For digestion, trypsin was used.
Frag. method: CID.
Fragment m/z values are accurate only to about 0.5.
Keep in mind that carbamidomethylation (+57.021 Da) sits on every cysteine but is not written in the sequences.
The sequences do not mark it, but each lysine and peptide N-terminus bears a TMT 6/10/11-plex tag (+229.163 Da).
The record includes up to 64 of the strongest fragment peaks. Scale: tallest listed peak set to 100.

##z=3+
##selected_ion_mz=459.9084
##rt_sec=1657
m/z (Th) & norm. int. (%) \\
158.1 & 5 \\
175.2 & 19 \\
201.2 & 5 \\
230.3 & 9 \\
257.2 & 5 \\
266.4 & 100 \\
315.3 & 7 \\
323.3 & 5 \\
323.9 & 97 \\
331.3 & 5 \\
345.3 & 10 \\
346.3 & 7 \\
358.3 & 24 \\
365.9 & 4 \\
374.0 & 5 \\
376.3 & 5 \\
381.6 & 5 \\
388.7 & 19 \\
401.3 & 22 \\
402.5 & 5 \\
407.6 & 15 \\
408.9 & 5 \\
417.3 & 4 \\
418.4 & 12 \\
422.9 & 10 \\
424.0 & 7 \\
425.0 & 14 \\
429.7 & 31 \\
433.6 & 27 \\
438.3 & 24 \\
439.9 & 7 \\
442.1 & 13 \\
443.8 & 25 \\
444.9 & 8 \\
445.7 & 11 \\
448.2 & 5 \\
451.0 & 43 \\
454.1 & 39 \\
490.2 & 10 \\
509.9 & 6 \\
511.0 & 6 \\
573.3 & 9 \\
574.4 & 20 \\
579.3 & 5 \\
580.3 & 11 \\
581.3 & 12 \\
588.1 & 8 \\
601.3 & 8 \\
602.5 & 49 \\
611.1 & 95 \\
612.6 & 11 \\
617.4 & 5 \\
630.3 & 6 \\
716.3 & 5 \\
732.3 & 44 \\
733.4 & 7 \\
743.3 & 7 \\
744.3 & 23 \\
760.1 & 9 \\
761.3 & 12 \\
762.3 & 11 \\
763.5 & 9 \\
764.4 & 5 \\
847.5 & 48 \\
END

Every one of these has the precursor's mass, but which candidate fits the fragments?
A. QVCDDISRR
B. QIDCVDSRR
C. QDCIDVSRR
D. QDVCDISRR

The answer is A, QVCDDISRR. In terms of matched b and y ions, the counts are 13 for A, 7 for B, 6 for C and 10 for D.

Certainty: firm
Fragment ions: y1 at 175.2 | y2 at 331.3 | y3 at 418.4 | y4^2 at 266.4 | y5^2 at 323.9 | y6 at 761.3 | y6^2 at 381.6 | b1 at 358.3 | b3 at 617.4 | b4 at 732.3 | b5 at 847.5 | b8^2 at 602.5 | y1-17 at 158.1 | y3-17 at 401.3 | parent-18^3 at 454.1 | y3-17 13C at 402.5 | b4 13C at 733.4